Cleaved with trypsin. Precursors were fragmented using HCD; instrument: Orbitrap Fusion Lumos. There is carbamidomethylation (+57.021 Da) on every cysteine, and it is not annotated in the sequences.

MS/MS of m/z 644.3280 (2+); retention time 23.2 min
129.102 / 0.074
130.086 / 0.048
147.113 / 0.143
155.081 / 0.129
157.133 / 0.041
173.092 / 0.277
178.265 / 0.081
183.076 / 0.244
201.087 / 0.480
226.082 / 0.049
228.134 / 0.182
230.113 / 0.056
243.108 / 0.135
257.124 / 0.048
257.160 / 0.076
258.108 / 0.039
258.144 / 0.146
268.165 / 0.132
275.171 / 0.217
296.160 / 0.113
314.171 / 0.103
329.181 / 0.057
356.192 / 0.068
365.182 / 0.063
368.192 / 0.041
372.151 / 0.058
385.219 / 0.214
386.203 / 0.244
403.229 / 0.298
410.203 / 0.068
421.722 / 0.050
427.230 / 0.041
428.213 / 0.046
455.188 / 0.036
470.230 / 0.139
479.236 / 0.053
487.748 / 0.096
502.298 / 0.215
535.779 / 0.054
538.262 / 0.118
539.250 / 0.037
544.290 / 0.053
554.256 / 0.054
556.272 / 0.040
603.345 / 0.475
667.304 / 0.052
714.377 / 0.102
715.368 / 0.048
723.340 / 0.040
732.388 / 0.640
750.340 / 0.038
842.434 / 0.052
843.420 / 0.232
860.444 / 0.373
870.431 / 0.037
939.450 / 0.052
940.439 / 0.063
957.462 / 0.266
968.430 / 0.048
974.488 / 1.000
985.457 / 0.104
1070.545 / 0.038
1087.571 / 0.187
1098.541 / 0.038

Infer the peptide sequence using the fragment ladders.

Neutral precursor mass: 1286.641 Da, from m/z 644.3280 at charge 2+.

The y series is read from the C-terminus and starts from water plus a proton (19.018):
y1 147.113: +128.095 = K
y2 275.171: +128.058 = Q
y3 403.229: +128.058 = Q
y4 502.298: +99.069 = V
y5 603.345: +101.047 = T
y6 732.388: +129.043 = E
y7 860.444: +128.056 = Q
y8 974.488: +114.044 = N
y9 1087.571: +113.083 = L/I
Last y ion to MH+: 200.08 = a gap consistent with A + E

From a start of one proton (1.007), the b ions read from the N-terminal end:
b2 201.087: +200.080 = a gap consistent with A + E
b3 314.171: +113.084 = L/I
b4 428.213: +114.042 = N
b5 556.272: +128.059 = Q

So far the sequence reads <gap 200.080>LNQETVQQK, with masses in place of the unread parts. L = Leu or Ile.

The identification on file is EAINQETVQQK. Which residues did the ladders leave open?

200.080: EA, 200.080 by calculation
The peptide's calculated mass is 1286.647 Da.

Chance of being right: 0.99
Explained peaks: [(147.113, "y_1+"), (275.171, "y_2+"), (403.229, "y_3+"), (502.298, "y_4+"), (603.345, "y_5+"), (732.388, "y_6+"), (860.444, "y_7+"), (974.488, "y_8+"), (487.748, "y_8++"), (1087.571, "y_9+"), (544.290, "y_9++"), (201.087, "b_2+"), (314.171, "b_3+"), (428.213, "b_4+"), (556.272, "b_5+"), (129.102, "y_1-H2O+"), (130.086, "y_1-NH3+"), (257.160, "y_2-H2O+"), (258.144, "y_2-NH3+"), (385.219, "y_3-H2O+"), (386.203, "y_3-NH3+"), (714.377, "y_6-H2O+"), (842.434, "y_7-H2O+"), (843.420, "y_7-NH3+"), (421.722, "y_7-H2O++"), (957.462, "y_8-NH3+"), (479.236, "y_8-NH3++"), (1070.545, "y_9-NH3+"), (535.779, "y_9-NH3++"), (183.076, "b_2-H2O+"), (296.160, "b_3-H2O+"), (410.203, "b_4-H2O+"), (538.262, "b_5-H2O+"), (539.250, "b_5-NH3+"), (667.304, "b_6-H2O+"), (173.092, "a_2+"), (228.134, "int. IN"), (230.113, "int. QE-CO"), (243.108, "int. NQ"), (257.124, "int. QQ"), (258.108, "int. QE"), (329.181, "int. TVQ"), (356.192, "int. INQ"), (372.151, "int. NQE"), (427.230, "int. AINQ")]